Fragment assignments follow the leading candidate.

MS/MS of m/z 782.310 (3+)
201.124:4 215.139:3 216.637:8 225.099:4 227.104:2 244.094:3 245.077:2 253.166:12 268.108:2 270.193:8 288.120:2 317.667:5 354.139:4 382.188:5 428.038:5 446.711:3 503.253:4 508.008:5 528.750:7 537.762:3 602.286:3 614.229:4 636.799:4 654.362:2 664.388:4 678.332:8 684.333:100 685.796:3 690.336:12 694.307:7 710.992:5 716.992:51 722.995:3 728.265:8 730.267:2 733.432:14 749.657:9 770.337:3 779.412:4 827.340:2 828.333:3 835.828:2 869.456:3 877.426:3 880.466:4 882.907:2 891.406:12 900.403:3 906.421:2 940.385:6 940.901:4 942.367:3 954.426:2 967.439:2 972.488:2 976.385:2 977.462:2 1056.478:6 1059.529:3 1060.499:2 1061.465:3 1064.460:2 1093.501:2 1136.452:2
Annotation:
216.637: y3^2
253.166: b2-NH3
270.193: b2
317.667: y5^2
382.188: y6^2
446.711: y7^2
503.253: y8^2
537.762: y9-H3PO4^2
602.286: y10-H3PO4^2
749.657: p-H3PO4^3
779.412: b7-H3PO4
Putative IDs:
1. LRPIS[Phospho]DDS[Phospho]ES[Phospho]IEESDTRR	high, 90%
Modifications: phosphorylation on S5, phosphorylation on S8 and phosphorylation on S10; Elemental formula: C84H144N27O45P3; Calculated monoisotopic mass: 2343.9022 Da; Matched intensity: 15%; Bonds covered: 6 of 17; Organism: Homo sapiens; Observed mass: 2343.908 Da; Stretches of unproven order: L1-R2, P3-S10, S14-D15, T16-R18

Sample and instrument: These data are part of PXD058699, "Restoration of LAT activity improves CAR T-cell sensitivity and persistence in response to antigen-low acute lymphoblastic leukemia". This sample is of Homo sapiens origin. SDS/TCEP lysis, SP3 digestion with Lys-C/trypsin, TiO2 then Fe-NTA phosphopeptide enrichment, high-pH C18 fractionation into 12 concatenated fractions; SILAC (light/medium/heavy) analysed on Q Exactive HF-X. Recorded for this sample: strain: Jurkat (CD22BBz CAR clone) co-incubated with NALM6; material: cells; time: 15 min co-incubation; extract: phosphopeptides (TiO2 and Fe-NTA enrichment); fraction: high pH fraction 6. Proteins were proteolysed with trypsin. Acquired on Q Exactive HF-X with HCD.